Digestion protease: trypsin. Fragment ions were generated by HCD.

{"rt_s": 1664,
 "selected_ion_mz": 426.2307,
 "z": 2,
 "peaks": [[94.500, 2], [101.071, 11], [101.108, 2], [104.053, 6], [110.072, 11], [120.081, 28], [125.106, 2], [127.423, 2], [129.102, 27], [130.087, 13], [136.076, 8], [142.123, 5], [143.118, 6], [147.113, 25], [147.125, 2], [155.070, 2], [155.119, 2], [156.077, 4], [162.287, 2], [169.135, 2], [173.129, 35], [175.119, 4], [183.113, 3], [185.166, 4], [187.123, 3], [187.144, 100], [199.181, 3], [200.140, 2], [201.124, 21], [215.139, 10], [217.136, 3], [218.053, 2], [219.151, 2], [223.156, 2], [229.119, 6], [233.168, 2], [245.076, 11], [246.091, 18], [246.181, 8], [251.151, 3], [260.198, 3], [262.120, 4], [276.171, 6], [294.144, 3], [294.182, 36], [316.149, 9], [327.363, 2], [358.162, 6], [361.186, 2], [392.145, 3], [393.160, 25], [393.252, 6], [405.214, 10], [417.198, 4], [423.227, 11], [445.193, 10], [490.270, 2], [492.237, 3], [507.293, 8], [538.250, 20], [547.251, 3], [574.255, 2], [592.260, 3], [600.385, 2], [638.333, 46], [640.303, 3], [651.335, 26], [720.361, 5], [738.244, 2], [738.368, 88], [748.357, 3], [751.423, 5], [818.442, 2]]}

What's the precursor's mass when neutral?
Subtract 1.00728 from the m/z and multiply the result by 2: 850.447 Da.

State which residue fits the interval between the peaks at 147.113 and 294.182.
It works out to 147.069, which fits phenylalanine (F) (residue mass 147.068).

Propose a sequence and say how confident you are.
ISLDEFK
Estimated confidence: high, 99%

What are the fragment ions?
147.113: y1 +K
294.182: y2 +F
423.227: y3 +E
538.250: y4 +D
651.335: y5 +L
738.368: y6 +S
201.124: b2 +IS
129.102: y1-H2O
130.087: y1-NH3
276.171: y2-H2O
405.214: y3-H2O
720.361: y6-H2O
183.113: b2-H2O
173.129: a2
229.119: int(LD)
245.076: int(DE)
316.149: int(SLD)
358.162: int(LDE)
392.145: int(DEF)
445.193: int(SLDE)
101.108: Imm-K
120.081: Imm-F

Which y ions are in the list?
y1, y2, y3, y4, y5 and y6.

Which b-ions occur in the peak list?
b2.

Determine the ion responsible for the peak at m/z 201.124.
The identity of the m/z 201.124 peak is b2: the first 2 residues (IS), charge 1+.

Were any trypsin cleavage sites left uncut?
Count: 0.